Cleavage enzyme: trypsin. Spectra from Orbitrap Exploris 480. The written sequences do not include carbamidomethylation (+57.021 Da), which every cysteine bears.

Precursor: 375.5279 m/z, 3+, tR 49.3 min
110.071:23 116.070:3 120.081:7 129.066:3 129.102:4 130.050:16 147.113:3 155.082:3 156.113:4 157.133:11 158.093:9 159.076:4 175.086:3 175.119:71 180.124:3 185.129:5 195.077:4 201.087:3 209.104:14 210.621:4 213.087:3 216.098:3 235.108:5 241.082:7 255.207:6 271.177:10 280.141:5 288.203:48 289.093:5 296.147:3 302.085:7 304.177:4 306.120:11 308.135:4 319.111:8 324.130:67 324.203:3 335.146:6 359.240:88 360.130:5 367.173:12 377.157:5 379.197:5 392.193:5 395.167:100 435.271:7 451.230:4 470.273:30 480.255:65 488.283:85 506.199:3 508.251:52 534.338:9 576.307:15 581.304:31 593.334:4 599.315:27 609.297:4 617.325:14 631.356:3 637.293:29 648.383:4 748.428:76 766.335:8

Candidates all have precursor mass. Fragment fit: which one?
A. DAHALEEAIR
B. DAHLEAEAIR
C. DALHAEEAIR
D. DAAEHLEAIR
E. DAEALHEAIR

A, that is, DAHALEEAIR.

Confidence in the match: 0.99
Peak labels: 110.071 immonium H | 157.133 int AL-CO | 158.093 y1-NH3 | 159.076 a2 | 175.119 y1 | 180.124 y3++ | 185.129 int AL | 201.087 int EA | 209.104 int AH | 271.177 y2-NH3 | 280.141 int AHA | 288.203 y2 | 306.120 b3-H2O | 324.130 b3 | 359.240 y3 | 367.173 a4 | 377.157 b4-H2O | 395.167 b4 | 451.230 int HALE | 470.273 y4-H2O | 480.255 a5 | 488.283 y4 | 508.251 b5 | 599.315 y5-H2O | 609.297 a6 | 617.325 y5 | 637.293 b6 | 766.335 b7